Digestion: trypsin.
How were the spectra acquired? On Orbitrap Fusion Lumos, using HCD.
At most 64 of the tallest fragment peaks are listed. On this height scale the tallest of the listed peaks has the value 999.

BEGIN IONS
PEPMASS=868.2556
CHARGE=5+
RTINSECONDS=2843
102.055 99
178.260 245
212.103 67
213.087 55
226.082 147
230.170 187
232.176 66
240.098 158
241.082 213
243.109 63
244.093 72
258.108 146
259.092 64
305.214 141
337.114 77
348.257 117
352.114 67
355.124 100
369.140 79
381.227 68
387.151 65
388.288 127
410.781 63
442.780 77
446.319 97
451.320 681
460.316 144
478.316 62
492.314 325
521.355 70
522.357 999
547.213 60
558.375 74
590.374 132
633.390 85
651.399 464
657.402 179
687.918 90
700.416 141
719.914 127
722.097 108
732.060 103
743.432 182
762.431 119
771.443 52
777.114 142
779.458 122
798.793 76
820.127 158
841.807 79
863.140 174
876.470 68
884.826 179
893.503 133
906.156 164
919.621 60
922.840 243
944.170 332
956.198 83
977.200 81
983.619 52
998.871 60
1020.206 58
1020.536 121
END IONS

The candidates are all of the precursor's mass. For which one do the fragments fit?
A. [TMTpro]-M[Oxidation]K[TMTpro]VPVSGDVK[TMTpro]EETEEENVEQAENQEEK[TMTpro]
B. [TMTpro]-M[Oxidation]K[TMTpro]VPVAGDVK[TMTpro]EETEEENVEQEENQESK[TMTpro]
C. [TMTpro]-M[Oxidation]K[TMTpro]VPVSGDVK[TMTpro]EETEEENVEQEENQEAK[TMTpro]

C = [TMTpro]-M[Oxidation]K[TMTpro]VPVSGDVK[TMTpro]EETEEENVEQEENQEAK[TMTpro]. Matched b and y ion counts: 16 for A, 5 for B and 20 for C.

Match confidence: very high, 99%
Peak labels: E immonium (102.055); int(EN-H2O) (226.082); int(EQ-H2O) (240.098); int(EE-H2O) (241.082); int(NQ) (243.109); int(EN) (244.093); int(EQ) (258.108); int(EE) (259.092); tag ion (305.214); int(EQE-H2O) (369.140); y4-H2O 2+ (381.227); int(EQE) (387.151); b2 2+ (442.780); y1 (451.320); b3 2+ (492.314); y2 (522.357); b5 2+ (590.374); y3-H2O (633.390); y3 (651.399); b10 3+ (657.402); b11 3+ (700.416); b8 2+ (719.914); b12 3+ (743.432); y4-NH3 (762.431); b13 3+ (777.114); y4 (779.458); b14 3+ (820.127); b15 3+ (863.140); y5-NH3 (876.470); y5 (893.503); b16 3+ (906.156); b3-CH4SO (919.621); b17 3+ (944.170); b18 3+ (977.200); b3 (983.619); b19 3+ (1020.206); b19 3+ M+1 (1020.536)